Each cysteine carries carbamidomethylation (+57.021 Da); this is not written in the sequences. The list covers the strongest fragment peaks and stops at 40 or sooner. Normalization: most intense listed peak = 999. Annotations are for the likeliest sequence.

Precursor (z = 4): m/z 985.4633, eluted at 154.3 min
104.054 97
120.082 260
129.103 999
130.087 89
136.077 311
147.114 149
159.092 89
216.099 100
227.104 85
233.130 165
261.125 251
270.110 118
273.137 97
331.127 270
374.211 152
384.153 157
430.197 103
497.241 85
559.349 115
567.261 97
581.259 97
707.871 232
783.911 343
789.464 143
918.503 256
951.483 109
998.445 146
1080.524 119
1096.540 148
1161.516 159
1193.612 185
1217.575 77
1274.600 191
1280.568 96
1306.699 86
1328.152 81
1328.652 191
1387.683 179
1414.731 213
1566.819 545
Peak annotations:
- y1, 147.114
- y5, 559.349
- y7, 789.464
- y8, 918.503
- y13, 1414.731
- y13^2+, 707.871
- b2, 216.099
- b3, 331.127
- b4, 430.197
- y1-H2O, 129.103
- y1-NH3, 130.087
- int PGD, 270.110
- int PGDN, 384.153
- int PGDNI, 497.241
- imm. M, 104.054
- imm. F, 120.082
What it could be:
- TNDVTTTFSFPEGEGVDHSQMIMPGDNIEMVGELIK: possible, 60%
Probably co-isolated: AVKPEEDDNYLIPYILEAEKEAFEK, charge 3, m/z 985.17; its peaks: y8 951.483, b9 998.445, y9 1080.524, b10 1161.516, y10 1193.612, b11 1274.600, y11 1306.699, b12 1387.683, y13 1566.819

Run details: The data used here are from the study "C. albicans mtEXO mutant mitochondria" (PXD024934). The sample derives from Candida albicans. Sample details: material: isolated mitochondria; extract: FASP trypsin digest. The digest was prepared with trypsin. Data were collected with HCD fragmentation on LTQ Orbitrap Elite.